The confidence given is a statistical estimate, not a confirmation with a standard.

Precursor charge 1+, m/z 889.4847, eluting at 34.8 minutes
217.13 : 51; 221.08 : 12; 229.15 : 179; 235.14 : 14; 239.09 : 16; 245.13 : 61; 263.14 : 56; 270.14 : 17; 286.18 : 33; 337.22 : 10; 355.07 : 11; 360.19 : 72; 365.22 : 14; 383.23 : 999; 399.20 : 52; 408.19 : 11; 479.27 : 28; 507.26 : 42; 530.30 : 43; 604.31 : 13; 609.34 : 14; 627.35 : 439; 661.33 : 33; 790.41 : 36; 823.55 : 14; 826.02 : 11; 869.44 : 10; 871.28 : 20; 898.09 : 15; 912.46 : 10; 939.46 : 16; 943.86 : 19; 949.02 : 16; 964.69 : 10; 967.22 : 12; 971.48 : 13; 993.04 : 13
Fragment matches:
229.15 → y2
286.18 → y3
383.23 → y4
530.30 → y5
627.35 → y6
790.41 → y7
263.14 → b2
360.19 → b3
507.26 → b4
604.31 → b5
661.33 → b6
365.22 → y4-H2O
235.14 → a2
479.27 → a4
217.13 → internal PF-CO
245.13 → internal PF
399.20 → internal PFPG
408.19 → internal YPF
Call: VYPFPGPI, 0.99
Mods: none | Cleavages seen: 6 of 7 | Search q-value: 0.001 | Species: Bos taurus | Precursor neutral mass: 888.477 Da

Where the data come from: In terms of species, the sample is from Homo sapiens. Sample details: strain: A375; material: melanoma cells; genotype: wild type; extract: MHC class I immunopeptides (mild acid elution); method: Orbitrap Astral, data dependent acquisition. Protease digestion: not performed. For these spectra the fragmentation method was HCD.